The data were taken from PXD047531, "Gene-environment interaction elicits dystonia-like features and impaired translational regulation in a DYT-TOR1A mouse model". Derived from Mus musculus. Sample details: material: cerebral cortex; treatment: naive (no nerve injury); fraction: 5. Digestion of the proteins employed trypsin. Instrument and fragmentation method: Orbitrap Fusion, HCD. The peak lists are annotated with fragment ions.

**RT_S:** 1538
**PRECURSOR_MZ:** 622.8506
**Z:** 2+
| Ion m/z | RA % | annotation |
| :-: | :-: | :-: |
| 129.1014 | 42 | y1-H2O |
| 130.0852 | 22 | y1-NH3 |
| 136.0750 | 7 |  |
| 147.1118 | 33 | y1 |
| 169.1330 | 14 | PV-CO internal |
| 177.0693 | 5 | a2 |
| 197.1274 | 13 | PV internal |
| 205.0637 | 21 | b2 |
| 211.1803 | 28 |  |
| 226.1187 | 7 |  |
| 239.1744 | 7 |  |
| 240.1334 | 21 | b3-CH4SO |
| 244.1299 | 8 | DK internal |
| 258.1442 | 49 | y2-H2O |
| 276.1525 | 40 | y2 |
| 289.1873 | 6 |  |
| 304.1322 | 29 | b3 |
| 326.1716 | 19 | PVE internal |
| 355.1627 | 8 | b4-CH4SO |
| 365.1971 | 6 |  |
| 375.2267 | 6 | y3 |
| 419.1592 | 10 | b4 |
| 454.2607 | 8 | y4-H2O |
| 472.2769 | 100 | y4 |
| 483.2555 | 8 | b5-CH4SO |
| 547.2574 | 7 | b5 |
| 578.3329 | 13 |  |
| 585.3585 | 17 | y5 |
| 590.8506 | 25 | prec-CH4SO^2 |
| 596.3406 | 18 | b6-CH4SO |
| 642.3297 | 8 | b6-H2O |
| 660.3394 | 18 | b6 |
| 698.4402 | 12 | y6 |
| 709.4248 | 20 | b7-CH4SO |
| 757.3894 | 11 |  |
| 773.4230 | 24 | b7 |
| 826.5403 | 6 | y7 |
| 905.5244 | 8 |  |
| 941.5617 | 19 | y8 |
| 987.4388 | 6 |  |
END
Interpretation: M(ox)GVDKIIPVEK (high)
Mods: oxidation on M1; Elemental formula: C55H97N13O17S; Calculated mass: 1243.6846 Da; Share of listed intensity explained: 87%; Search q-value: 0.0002; Source protein: Microtubule-associated protein RP/EB family member 3 (Mapre3, Q6PER3); Taxon: Mus musculus